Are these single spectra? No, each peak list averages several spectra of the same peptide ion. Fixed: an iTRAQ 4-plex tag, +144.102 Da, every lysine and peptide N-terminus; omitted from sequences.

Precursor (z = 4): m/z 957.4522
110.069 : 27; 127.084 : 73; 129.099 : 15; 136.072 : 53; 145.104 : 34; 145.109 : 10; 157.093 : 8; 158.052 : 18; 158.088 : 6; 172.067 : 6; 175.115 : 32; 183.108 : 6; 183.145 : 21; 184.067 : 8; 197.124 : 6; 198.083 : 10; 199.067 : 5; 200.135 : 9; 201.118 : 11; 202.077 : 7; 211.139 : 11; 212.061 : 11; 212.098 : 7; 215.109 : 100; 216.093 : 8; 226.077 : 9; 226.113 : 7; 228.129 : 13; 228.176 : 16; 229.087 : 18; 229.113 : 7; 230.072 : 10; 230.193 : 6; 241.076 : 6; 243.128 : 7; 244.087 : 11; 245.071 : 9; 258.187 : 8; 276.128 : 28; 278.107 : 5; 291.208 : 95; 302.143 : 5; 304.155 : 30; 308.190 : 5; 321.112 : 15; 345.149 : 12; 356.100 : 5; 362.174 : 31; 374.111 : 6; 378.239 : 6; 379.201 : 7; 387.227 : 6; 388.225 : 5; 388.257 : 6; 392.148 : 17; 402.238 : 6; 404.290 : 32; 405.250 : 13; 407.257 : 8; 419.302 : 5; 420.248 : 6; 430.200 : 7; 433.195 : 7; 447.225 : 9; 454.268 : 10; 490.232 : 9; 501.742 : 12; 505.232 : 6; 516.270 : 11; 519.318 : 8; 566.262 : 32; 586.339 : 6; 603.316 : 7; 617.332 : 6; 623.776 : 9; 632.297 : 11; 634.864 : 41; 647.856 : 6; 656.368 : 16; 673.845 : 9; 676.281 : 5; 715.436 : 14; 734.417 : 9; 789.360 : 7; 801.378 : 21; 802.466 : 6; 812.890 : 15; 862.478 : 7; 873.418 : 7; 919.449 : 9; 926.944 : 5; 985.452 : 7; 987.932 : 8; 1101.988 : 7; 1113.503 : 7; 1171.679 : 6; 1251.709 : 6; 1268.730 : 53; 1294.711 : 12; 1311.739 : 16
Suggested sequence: LEEDLESNKYDIDEEDLLEDEGRLNEEER
Reliability: 99%
Modified residues: only the fixed ones | Elemental formula: C154[13C]6H252N40[15N]2O66 | Matched intensity: 24% | Bonds covered: 16 of 28 | Residues whose order the peaks leave open: D4-E6, S7-K9, Y10-D11, I12-D13, E14-D16, L17-E19, G22-R23, N25-E26
Explained peaks:
175.115	y(1)
304.155	y(2)
433.195	y(3)
676.281	y(5)
789.360	y(6)
501.742	y(8)²⁺
566.262	y(9)²⁺
623.776	y(10)²⁺
801.378	y(13)²⁺
987.932	y(16)²⁺
1101.988	y(18)²⁺
985.452	y(23)³⁺
258.187	b(1)
387.227	b(2)
516.270	b(3)
873.418	b(6)
673.845	b(9)²⁺
812.890	b(11)²⁺
926.944	b(13)²⁺
1113.503	b(16)²⁺
158.088	y(1)-NH3
230.193	a(1)
136.072	Imm-Y
145.104	intact tag

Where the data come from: The sample analysed here came from Plasmodium falciparum. The technique used to fragment the peptides was HCD.